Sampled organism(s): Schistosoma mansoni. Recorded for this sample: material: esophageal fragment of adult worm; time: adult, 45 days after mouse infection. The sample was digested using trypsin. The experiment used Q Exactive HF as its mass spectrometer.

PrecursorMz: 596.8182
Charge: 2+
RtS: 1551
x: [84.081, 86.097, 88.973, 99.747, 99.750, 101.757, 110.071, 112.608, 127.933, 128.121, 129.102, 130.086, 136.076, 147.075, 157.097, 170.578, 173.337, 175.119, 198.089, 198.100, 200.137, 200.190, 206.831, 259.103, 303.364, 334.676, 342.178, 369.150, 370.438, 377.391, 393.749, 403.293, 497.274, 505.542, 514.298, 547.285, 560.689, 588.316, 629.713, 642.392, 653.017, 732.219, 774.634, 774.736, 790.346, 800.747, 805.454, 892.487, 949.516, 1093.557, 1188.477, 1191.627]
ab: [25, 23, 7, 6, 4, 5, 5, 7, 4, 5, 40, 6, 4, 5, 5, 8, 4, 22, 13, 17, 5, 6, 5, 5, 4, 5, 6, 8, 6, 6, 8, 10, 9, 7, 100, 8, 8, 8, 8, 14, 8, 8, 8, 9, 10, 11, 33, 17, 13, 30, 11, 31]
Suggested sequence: VGSGSYKPLER
Probability: 99%
Modifications: none
Elemental formula: C52H85N15O17
Monoisotopic mass: 1191.6248 Da
Matched intensity: 54%
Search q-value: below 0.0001
Precursor neutral mass: 1191.622 Da
Order not fixed by the main ion series: P8-E10
Ion assignments: 84.081 = imm(K-NH3); 86.097 = imm(L/I); 129.102 = a2; 136.076 = imm(Y); 157.097 = b2; 175.119 = y1; 497.274 = y4-NH3; 514.298 = y4; 547.285 = y10²⁺; 642.392 = y5; 805.454 = y6; 892.487 = y7; 949.516 = y8; 1093.557 = y10